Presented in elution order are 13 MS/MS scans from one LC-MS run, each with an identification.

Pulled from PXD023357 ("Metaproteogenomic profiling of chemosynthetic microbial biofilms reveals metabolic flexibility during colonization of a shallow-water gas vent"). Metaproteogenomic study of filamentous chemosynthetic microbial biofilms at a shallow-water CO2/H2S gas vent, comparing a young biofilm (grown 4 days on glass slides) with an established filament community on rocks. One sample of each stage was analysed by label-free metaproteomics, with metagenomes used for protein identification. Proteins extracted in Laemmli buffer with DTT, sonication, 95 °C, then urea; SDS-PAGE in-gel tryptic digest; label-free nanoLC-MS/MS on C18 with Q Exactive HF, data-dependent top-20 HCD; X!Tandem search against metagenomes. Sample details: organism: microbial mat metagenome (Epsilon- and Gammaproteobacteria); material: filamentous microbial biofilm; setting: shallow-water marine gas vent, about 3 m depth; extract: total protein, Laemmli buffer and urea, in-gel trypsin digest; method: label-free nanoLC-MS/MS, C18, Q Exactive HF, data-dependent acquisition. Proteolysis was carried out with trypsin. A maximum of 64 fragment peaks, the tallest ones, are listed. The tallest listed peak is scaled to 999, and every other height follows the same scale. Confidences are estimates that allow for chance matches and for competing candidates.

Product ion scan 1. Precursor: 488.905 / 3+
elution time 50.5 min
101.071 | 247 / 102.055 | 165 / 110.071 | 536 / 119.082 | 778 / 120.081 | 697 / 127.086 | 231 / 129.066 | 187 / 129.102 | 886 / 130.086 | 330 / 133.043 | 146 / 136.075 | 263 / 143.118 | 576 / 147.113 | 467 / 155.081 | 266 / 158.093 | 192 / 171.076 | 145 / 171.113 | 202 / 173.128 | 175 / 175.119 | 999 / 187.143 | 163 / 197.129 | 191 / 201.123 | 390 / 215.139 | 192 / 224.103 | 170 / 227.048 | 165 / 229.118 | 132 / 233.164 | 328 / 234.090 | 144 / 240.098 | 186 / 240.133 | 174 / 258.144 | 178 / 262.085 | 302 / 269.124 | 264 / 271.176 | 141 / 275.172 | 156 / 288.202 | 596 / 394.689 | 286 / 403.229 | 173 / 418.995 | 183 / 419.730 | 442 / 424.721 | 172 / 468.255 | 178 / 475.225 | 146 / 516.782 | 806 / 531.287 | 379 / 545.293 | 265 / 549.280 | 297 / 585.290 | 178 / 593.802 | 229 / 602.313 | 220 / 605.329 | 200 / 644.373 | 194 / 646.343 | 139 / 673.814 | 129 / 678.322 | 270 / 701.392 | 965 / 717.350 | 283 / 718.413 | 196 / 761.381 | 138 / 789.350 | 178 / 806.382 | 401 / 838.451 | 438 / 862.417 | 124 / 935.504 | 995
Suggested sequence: TC(+57.02)NGPPHGIQVER (99%)
Annotated peaks:
175.119 → y1
935.504 → y8
701.392 → y6
516.782 → y9^2
110.071 → immonium H
419.730 → y7^2
838.451 → y7
531.287 → y4
262.085 → b2
545.293 → y10^2
269.124 → int(NGP)
101.071 → immonium Q
593.802 → y11-NH3^2
602.313 → y11^2
644.373 → y5
158.093 → y1-NH3
468.255 → y8^2
403.229 → y3
102.055 → immonium E
133.043 → immonium C(cam)
234.090 → a2
673.814 → y12-NH3^2

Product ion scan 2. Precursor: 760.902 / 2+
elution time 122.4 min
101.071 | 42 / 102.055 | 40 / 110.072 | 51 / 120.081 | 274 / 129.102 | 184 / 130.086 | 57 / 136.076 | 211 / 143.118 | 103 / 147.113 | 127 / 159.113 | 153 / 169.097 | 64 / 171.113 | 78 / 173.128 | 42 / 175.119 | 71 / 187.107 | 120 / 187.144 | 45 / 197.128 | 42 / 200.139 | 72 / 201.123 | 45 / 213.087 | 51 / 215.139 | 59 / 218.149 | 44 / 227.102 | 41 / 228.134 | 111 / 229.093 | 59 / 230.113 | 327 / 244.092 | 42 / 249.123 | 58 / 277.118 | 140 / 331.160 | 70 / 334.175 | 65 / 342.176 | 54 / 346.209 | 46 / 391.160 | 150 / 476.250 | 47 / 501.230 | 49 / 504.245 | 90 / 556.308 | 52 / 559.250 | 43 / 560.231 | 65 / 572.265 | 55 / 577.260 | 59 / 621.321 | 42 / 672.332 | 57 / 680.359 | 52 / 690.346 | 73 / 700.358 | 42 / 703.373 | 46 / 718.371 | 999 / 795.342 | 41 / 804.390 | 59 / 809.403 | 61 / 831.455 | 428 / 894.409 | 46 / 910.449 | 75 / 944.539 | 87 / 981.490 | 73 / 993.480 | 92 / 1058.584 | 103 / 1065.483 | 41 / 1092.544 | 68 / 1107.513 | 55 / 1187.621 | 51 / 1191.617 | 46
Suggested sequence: SVFENIIPSSTGAAK (99%)
Annotated peaks:
718.371 → y8
831.455 → y9
230.113 → int(TGA)
120.081 → immonium F
129.102 → y1-H2O
159.113 → a2
391.160 → int(FEN)
277.118 → int(FE)
147.113 → y1
187.107 → b2
228.134 → int(NI)
1058.584 → y11
504.245 → int(FENI)
944.539 → y10
690.346 → b6
200.139 → y2-H2O
334.175 → b3
560.231 → b5-NH3
169.097 → b2-H2O
577.260 → b5
249.123 → int(FE-CO)
130.086 → y1-NH3
672.332 → b6-H2O
1187.621 → y12
501.230 → int(PSSTGA)
346.209 → y4
201.123 → y2-NH3
218.149 → y2
559.250 → b5-H2O
621.321 → y7
244.092 → int(EN)
700.358 → y8-H2O
102.055 → immonium E

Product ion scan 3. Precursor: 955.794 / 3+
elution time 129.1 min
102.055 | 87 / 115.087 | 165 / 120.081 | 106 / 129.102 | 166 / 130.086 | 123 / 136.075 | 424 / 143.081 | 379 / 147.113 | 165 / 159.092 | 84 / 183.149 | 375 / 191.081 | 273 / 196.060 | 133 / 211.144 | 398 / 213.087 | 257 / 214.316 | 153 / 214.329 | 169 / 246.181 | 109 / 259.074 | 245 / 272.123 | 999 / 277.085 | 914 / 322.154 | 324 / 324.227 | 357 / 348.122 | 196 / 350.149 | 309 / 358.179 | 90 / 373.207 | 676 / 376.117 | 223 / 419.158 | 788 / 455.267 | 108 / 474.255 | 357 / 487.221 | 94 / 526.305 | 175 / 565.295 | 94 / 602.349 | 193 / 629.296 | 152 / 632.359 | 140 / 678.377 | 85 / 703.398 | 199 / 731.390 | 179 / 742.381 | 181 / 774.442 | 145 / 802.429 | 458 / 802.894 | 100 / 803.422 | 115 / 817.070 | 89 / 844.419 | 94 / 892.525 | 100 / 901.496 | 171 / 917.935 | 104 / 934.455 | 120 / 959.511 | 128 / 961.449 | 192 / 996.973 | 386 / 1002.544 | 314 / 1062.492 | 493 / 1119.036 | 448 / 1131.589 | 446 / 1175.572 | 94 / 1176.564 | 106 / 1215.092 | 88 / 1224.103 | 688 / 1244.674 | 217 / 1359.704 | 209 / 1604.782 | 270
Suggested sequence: AAEM(+15.99)PIIMASTEGGMDIETVAEKTPEK (99%)
Annotated peaks:
272.123 → b3
277.085 → int(EM(+15.99))
419.158 → b4
1224.103 → y23^2
373.207 → y3
1062.492 → y20^2
802.429 → y7
1119.036 → y21^2
1131.589 → y10
211.144 → int(PI)
996.973 → y19^2
143.081 → b2
183.149 → int(PI-CO)
474.255 → y4
324.227 → int(PII)
1002.544 → y9
1604.782 → y15
259.074 → int(EM(+15.99)-H2O)
1244.674 → y11
1359.704 → y12
348.122 → int(AEM(+15.99))
602.349 → y5
961.449 → y18^2
742.381 → b7
731.390 → y6
526.305 → int(PIIMA)
901.496 → y8
129.102 → y1-H2O
115.087 → a2
147.113 → y1
629.296 → b6
130.086 → y1-NH3
934.455 → precursor-CH4SO^3
455.267 → int(PIIM)
917.935 → y17^2
802.894 → y15^2
565.295 → b6-CH4SO
1175.572 → y22^2
487.221 → int(EM(+15.99)PI)
358.179 → int(M(+15.99)PI)
1215.092 → y23-H2O^2
102.055 → immonium E
678.377 → b7-CH4SO

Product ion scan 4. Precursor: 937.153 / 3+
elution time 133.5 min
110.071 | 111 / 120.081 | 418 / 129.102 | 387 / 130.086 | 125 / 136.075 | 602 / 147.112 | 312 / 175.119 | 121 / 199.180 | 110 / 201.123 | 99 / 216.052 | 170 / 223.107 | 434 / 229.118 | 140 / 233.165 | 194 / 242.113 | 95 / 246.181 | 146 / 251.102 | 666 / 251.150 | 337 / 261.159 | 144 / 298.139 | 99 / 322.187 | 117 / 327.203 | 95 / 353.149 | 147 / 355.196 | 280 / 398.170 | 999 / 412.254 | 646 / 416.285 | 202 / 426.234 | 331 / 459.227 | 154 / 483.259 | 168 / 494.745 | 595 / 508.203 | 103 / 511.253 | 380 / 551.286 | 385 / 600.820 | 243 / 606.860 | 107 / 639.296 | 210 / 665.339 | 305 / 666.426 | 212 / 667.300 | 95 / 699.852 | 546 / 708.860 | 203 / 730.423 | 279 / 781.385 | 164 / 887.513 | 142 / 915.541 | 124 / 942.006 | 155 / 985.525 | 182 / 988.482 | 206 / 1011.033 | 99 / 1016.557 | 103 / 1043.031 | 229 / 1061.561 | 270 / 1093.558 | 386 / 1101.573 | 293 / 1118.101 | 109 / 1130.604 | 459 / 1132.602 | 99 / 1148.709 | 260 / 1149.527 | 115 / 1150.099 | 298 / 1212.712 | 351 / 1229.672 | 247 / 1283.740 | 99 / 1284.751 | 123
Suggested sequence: SYFIITDSGGVQEEAPSLGKPVLVM(+15.99)R (90%)
Annotated peaks:
398.170 → b3
251.102 → b2
136.075 → immonium Y
223.107 → a2
120.081 → immonium F
1093.558 → y21^2
511.253 → b4
1212.712 → y11
1150.099 → y22^2
355.196 → int(PSLG)
730.423 → y6
1061.561 → y21-CH4SO^2
1148.709 → y11-CH4SO
1043.031 → y20^2
666.426 → y6-CH4SO
985.525 → y19^2
483.259 → a4
942.006 → y18^2
915.541 → y8
1284.751 → y12 M+1
175.119 → y1
1118.101 → y22-CH4SO^2
606.860 → y11^2
298.139 → int(EAP)
1283.740 → y12
1011.033 → y20-CH4SO^2

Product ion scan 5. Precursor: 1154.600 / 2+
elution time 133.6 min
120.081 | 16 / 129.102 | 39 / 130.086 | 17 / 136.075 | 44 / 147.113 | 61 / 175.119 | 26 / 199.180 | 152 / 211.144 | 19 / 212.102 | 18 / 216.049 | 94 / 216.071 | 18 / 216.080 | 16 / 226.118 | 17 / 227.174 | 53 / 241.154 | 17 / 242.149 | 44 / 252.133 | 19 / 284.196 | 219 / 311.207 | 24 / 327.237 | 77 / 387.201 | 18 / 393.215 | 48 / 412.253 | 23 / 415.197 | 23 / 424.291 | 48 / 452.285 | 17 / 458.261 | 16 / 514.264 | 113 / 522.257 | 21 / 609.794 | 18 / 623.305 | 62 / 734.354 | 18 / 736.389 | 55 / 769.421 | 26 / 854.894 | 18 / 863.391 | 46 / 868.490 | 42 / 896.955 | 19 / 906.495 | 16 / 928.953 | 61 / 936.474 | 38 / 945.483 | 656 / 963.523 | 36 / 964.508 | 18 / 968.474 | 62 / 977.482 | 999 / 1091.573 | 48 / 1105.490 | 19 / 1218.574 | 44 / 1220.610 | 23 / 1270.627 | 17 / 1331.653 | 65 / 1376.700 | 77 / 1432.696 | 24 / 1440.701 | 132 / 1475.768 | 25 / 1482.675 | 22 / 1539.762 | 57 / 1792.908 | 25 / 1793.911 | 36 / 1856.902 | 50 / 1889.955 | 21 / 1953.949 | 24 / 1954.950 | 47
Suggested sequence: LIGAPPGYVGYEQGGLLTEM(+15.99)VK (99%)
Annotated peaks:
977.482 → y18^2
945.483 → y18-CH4SO^2
284.196 → b3
199.180 → a2
1440.701 → y13
514.264 → int(PPGYV)
1376.700 → y13-CH4SO
968.474 → y18-H2O^2
623.305 → y5
928.953 → y17^2
147.113 → y1
1539.762 → y14
736.389 → y6
227.174 → b2
1856.902 → y17
393.215 → y3
424.291 → a5
1091.573 → y10
1954.950 → y18 M+1
242.149 → int(IGA)
136.075 → immonium Y
868.490 → b9
129.102 → y1-H2O
1793.911 → y17-CH4SO M+1
963.523 → y9
769.421 → b8
1792.908 → y17-CH4SO
1475.768 → y14-CH4SO
1953.949 → y18
415.197 → int(PPGY)
1220.610 → y11
1889.955 → y18-CH4SO
522.257 → y4
252.133 → int(PPG)
896.955 → y17-CH4SO^2
130.086 → y1-NH3
452.285 → b5
226.118 → int(GAP)
458.261 → y4-CH4SO
906.495 → y8

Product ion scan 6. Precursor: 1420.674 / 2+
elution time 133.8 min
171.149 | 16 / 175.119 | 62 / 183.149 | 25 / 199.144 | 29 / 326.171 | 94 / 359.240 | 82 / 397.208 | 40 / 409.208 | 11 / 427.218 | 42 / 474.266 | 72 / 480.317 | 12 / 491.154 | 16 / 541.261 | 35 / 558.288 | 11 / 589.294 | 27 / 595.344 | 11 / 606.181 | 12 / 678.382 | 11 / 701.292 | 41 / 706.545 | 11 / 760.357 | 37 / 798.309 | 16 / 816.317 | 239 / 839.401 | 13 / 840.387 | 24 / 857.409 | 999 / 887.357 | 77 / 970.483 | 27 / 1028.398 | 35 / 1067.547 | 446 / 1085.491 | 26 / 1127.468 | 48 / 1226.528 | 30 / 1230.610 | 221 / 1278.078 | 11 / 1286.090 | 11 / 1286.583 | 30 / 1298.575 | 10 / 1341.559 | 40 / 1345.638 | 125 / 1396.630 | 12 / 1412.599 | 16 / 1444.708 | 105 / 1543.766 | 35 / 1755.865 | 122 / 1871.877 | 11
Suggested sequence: VVAPLDTNC(+57.02)DPDVVDYPIPGNDDAIR (99%)
Annotated peaks:
857.409 → y8
1067.547 → y10
1230.610 → y11
1345.638 → y12
1755.865 → y16
1444.708 → y13
326.171 → int(PLD)
359.240 → y3
474.266 → y4
175.119 → y1
427.218 → int(PLDT)
701.292 → int(PLDTNC(+57.02))
397.208 → int(APLD)
760.357 → y7
541.261 → int(PLDTN)
1543.766 → y14
1286.583 → y23^2 M+1
199.144 → b2
589.294 → y5
1085.491 → b10
840.387 → y8-NH3
491.154 → int(DTNC(+57.02))
171.149 → a2
839.401 → y8-H2O
480.317 → b5
1396.630 → b13
678.382 → b7-H2O
595.344 → b6
1286.090 → y23^2

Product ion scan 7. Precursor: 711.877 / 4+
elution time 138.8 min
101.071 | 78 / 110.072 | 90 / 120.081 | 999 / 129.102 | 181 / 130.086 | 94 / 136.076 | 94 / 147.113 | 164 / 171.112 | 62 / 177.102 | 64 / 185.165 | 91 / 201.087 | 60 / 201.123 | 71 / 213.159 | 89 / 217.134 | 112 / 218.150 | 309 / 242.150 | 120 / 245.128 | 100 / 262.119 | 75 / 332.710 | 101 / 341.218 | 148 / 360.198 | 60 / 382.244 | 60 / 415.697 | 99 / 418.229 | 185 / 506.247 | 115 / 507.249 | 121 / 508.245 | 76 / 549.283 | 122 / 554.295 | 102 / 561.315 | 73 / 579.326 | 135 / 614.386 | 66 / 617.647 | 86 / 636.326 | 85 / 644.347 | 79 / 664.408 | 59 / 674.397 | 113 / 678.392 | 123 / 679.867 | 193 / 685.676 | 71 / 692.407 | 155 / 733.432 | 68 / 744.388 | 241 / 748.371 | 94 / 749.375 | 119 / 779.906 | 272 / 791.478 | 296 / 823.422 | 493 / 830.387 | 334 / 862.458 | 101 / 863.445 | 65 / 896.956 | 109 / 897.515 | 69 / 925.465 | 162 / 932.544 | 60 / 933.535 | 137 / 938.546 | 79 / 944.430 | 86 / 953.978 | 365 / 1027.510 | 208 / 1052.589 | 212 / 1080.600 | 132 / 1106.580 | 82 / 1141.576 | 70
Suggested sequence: IGAIHSIVFGGFSAEALKDRIEDAEAK (99%)
Annotated peaks:
120.081 → immonium F
823.422 → y15^2
953.978 → y18^2
218.150 → y2
791.478 → b8
779.906 → y14^2
744.388 → y13^2
1052.589 → b11
1027.510 → y19^2
679.867 → y12^2
418.229 → y4
129.102 → y1-H2O
147.113 → y1
925.465 → y17^2
692.407 → b7
579.326 → b6
549.283 → y15^3
242.150 → b3
674.397 → b7-H2O
896.956 → y16^2
130.086 → y1-NH3
185.165 → int(IV-CO)
110.072 → immonium H
213.159 → int(IV)
636.326 → y18^3
644.347 → y11^2
938.546 → b9
262.119 → int(FGG)
561.315 → b6-H2O
201.123 → y2-NH3
171.112 → b2
201.087 → int(AE)
664.408 → a7

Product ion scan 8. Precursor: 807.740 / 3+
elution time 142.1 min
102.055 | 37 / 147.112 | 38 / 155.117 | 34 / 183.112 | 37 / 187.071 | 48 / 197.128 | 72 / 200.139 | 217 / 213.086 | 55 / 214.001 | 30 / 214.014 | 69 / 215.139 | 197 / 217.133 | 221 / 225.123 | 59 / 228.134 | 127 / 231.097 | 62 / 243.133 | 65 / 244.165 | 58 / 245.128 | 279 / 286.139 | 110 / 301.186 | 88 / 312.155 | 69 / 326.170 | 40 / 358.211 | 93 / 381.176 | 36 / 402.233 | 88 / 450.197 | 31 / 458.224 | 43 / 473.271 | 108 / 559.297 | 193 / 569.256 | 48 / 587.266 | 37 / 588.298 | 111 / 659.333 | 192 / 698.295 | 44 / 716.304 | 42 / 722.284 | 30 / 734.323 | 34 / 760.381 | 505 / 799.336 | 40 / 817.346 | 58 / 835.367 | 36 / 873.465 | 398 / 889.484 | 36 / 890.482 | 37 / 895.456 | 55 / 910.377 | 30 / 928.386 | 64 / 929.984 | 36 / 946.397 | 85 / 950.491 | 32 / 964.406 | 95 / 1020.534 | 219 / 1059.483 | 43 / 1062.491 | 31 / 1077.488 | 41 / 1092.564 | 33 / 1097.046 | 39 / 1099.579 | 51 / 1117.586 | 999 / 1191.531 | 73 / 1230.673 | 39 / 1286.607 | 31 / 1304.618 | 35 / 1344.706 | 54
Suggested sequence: ELSSSTETEINLPFITADATGPK (99%)
Annotated peaks:
1117.586 → y11
760.381 → y8
873.465 → y9
245.128 → int(PF)
217.133 → int(PF-CO)
1020.534 → y10
215.139 → a2
559.297 → y11^2
659.333 → y7
228.134 → y5-H2O^2
588.298 → y6
286.139 → y6-NH3^2
473.271 → y5
964.406 → b9
358.211 → int(LPF)
402.233 → y4
301.186 → y3
946.397 → b9-H2O
1191.531 → b11
312.155 → b3-H2O
243.133 → b2
231.097 → int(TE)
225.123 → b2-H2O
244.165 → y2
213.086 → int(TE-H2O)
1344.706 → y13
1099.579 → y11-H2O
187.071 → int(AD)
1059.483 → b10-H2O
458.224 → int(TEIN)
716.304 → b7-H2O
1077.488 → b10
1230.673 → y12
147.112 → y1
102.055 → a1
587.266 → b6-H2O
835.367 → b8
1304.618 → b12
734.323 → b7
950.491 → y18-H2O^2
1286.607 → b12-H2O

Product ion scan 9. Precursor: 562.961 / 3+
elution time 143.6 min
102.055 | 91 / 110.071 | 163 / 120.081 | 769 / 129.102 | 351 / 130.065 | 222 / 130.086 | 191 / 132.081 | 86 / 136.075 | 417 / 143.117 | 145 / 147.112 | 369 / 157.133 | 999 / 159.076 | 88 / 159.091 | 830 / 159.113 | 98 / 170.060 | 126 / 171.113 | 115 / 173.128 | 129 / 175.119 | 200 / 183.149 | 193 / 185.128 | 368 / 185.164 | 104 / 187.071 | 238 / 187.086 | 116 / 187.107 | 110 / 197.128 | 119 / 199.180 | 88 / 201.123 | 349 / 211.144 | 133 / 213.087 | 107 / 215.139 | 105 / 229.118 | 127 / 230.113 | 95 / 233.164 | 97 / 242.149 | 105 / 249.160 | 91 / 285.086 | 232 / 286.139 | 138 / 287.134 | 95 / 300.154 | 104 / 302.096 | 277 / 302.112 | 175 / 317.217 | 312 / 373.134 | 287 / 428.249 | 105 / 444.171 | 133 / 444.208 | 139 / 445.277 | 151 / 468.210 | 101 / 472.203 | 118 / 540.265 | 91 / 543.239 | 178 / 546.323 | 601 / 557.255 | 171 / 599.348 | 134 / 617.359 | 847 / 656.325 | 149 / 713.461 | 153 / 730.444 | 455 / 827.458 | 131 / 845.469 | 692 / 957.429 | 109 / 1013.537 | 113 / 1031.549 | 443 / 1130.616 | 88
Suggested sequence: AIGEDAVWDLATQGLK (99%)
Annotated peaks:
157.133 → a2
617.359 → y6
159.091 → immonium W
845.469 → y8
546.323 → y5
730.444 → y7
1031.549 → y9
147.112 → y1
185.128 → b2
129.102 → y1-H2O
201.123 → int(DL-CO)
317.217 → y3
373.134 → int(GEDA)
302.096 → int(GED)
187.071 → int(GE)
130.086 → y1-NH3
302.112 → int(WD)
557.255 → b6
445.277 → y4
656.325 → b7
143.117 → int(IG-CO)
286.139 → int(DAV)
599.348 → y6-H2O
827.458 → y8-H2O
229.118 → int(DL)
171.113 → int(IG)
1013.537 → y9-H2O
957.429 → b9
428.249 → y4-NH3
242.149 → b3
300.154 → int(IGE)
468.210 → b5-H2O
159.113 → y3^2
287.134 → int(TQG)
230.113 → int(TQ)
102.055 → immonium E
159.076 → int(GE-CO)
1130.616 → y10

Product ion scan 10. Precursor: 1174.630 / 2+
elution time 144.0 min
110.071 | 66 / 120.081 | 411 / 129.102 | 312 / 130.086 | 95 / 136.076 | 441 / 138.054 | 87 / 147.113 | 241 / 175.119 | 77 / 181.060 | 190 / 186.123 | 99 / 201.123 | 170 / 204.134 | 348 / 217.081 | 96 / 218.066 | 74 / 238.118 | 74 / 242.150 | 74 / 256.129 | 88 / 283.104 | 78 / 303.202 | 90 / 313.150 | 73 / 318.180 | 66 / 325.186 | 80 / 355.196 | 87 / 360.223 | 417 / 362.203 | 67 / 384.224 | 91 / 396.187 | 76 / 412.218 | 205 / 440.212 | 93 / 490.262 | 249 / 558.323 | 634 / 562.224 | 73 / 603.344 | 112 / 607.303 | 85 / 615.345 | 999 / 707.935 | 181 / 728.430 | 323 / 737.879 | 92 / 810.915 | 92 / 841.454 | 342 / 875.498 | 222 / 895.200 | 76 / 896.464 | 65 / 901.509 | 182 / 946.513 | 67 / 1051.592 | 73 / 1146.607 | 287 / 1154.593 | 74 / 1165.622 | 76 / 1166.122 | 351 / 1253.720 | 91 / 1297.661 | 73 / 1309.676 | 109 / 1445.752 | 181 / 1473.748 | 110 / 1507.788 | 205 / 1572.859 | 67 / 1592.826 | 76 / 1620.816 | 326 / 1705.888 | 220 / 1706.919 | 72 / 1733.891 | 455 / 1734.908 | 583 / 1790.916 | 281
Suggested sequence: AGLSELNRPIGSFMFLGPTGVGK (99%)
Annotated peaks:
615.345 → y7
558.323 → y6
1734.908 → b16 M+1
1733.891 → b16
360.223 → y4
120.081 → immonium F
1166.122 → precursor-NH3^2
204.134 → y2
841.454 → b8
1620.816 → b15
728.430 → y8
129.102 → y1-H2O
1790.916 → b17
147.113 → y1
875.498 → y9
1507.788 → y15
412.218 → int(PTGVG)
1445.752 → a14
201.123 → int(LS)
1473.748 → b14
186.123 → y2-H2O
217.081 → int(SE)
130.086 → y1-NH3
440.212 → b5-H2O
810.915 → b15^2
303.202 → y3
256.129 → int(GPT)
355.196 → int(PIGS)
1165.622 → precursor-H2O^2
1592.826 → a15
242.150 → b3
238.118 → int(GPT-H2O)
1051.592 → b10
1297.661 → y13
313.150 → int(GPTG)
318.180 → int(FLG)

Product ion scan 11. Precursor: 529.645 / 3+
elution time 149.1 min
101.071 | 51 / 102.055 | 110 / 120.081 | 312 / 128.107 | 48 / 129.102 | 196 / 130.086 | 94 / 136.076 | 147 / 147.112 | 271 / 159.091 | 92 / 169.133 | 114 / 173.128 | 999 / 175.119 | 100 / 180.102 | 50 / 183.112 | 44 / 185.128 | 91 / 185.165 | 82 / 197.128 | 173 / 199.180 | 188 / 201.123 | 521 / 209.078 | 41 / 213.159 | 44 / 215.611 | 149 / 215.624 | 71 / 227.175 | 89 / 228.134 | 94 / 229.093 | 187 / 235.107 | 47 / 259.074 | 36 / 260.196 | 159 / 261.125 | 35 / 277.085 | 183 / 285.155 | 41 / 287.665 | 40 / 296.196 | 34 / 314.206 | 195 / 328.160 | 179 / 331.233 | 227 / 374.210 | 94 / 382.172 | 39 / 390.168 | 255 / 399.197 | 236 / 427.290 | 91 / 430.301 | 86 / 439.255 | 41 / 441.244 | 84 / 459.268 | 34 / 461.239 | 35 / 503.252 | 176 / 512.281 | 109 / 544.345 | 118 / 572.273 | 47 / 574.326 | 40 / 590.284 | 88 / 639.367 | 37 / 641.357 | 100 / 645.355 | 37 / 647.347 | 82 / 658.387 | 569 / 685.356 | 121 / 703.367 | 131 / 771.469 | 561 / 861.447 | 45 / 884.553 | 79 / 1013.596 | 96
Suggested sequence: TVIIM(+15.99)ELINNVALK (99%)
Annotated peaks:
173.128 → a2
658.387 → y6
771.469 → y7
201.123 → b2
147.112 → y1
390.168 → int(IM(+15.99)E)
399.197 → int(NNVA)
331.233 → y3
129.102 → y1-H2O
314.206 → b3
199.180 → int(II-CO)
229.093 → int(NN)
277.085 → int(M(+15.99)E)
328.160 → int(NNV)
503.252 → int(IIM(+15.99)E)
260.196 → y2
703.367 → b6
685.356 → b6-H2O
544.345 → y5
102.055 → immonium E
641.357 → y6-NH3
1013.596 → y9
374.210 → int(IIM(+15.99))
130.086 → y1-NH3
228.134 → int(IN)
427.290 → b4
185.128 → int(AL)
227.175 → int(II)
430.301 → y4
441.244 → int(INNV)
185.165 → int(VI-CO)
884.553 → y8
213.159 → int(VI)
183.112 → b2-H2O
285.155 → int(NVA)
574.326 → b5
639.367 → b6-CH4SO
259.074 → int(M(+15.99)E-H2O)
261.125 → int(IM(+15.99))
296.196 → b3-H2O

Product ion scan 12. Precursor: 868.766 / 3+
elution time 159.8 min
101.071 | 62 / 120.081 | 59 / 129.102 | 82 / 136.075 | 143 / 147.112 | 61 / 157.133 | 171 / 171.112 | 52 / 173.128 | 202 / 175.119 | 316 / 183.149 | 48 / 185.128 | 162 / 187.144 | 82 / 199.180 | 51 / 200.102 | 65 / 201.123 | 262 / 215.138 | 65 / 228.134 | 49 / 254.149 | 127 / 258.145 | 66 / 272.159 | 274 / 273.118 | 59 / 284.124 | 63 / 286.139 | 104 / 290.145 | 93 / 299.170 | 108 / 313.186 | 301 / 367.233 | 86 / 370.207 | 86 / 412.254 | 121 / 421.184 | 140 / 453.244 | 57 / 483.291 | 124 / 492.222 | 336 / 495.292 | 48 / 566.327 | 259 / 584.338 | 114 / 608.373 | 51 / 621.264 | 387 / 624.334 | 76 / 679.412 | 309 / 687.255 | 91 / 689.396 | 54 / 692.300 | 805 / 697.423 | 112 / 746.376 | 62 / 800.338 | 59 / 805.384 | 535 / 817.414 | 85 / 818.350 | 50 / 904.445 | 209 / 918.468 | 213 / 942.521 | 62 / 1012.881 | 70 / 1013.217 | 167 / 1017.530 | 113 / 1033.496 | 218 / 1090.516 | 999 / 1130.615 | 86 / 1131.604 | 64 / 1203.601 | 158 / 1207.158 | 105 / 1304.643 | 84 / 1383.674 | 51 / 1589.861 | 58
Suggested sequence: IAQVATISANSDETIGDLIAEAMDR (99%)
Annotated peaks:
1090.516 → y10
692.300 → y6
805.384 → y7
621.264 → y5
492.222 → y4
175.119 → y1
679.412 → b7-H2O
313.186 → b3
272.159 → int(VAT)
201.123 → int(IS)
566.327 → b6-H2O
1033.496 → y9
918.468 → y8
173.128 → int(IS-CO)
157.133 → a2
185.128 → b2
1203.601 → y11
421.184 → y3
254.149 → int(VAT-H2O)
483.291 → b5
412.254 → b4
584.338 → b6
697.423 → b7
299.170 → int(AQV)
286.139 → int(IGD)
290.145 → y2
370.207 → int(AQVA)
1304.643 → y12
187.144 → int(TI-CO)
200.102 → int(AQ)
215.138 → int(TI)
101.071 → immonium Q
273.118 → y2-NH3
171.112 → int(VA)
1383.674 → b14-H2O
228.134 → int(QV)

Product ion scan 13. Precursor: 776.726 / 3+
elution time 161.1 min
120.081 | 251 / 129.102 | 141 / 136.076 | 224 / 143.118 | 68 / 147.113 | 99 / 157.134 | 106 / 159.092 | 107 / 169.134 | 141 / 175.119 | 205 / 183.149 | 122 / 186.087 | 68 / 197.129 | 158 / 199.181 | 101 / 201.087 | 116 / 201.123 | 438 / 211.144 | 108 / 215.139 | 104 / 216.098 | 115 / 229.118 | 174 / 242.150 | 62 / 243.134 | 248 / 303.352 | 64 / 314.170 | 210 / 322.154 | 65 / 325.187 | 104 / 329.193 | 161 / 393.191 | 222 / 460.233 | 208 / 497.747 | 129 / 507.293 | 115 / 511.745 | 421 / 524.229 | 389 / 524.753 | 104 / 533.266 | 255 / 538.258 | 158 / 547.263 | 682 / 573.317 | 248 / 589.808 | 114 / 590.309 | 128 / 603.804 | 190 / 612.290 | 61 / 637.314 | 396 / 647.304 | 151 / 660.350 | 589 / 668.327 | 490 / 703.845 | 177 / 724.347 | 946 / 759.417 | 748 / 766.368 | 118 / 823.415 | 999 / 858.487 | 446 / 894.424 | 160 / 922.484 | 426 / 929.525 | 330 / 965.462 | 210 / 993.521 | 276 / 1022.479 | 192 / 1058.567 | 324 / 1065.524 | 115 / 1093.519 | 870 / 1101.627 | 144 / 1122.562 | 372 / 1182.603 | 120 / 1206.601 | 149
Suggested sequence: GQIGHC(+57.02)LGAAGAIEAVVSLMAM(+15.99)R (98%)
Annotated peaks:
823.415 → y7
724.347 → y6
1093.519 → b12
759.417 → y7-CH4SO
547.263 → b12^2
660.350 → y6-CH4SO
668.327 → b14^2
858.487 → y8-CH4SO
201.123 → int(SL)
922.484 → y8
511.745 → b11^2
637.314 → y5
524.229 → y4
1122.562 → y10
929.525 → y9-CH4SO
1058.567 → y10-CH4SO
993.521 → y9
573.317 → y5-CH4SO
243.134 → int(IE)
393.191 → y3
965.462 → b10
314.170 → int(AIE)
460.233 → y4-CH4SO
175.119 → y1
1022.479 → b11
603.804 → b13^2
703.845 → b15^2
329.193 → y3-CH4SO
894.424 → b9
538.258 → b12-H2O^2
1206.601 → b13
766.368 → b7
201.087 → int(EA)
1065.524 → a12
215.139 → int(IE-CO)
186.087 → b2
322.154 → y2
242.150 → int(QI)